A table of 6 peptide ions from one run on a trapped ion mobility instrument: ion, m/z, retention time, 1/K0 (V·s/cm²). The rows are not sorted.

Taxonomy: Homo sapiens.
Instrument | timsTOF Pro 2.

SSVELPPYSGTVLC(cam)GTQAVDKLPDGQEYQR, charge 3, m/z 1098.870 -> 1/K0 1.093, RT 79.2 min
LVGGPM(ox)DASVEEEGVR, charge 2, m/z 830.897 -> 1/K0 1.071, RT 50.5 min
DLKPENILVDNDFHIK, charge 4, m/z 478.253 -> 1/K0 0.823, RT 74.7 min
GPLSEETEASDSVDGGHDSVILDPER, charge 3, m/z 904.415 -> 1/K0 1.033, RT 66.0 min
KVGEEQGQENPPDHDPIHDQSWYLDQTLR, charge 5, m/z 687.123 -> 1/K0 0.954, RT 63.6 min
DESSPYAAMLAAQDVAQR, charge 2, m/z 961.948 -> 1/K0 1.141, RT 76.4 min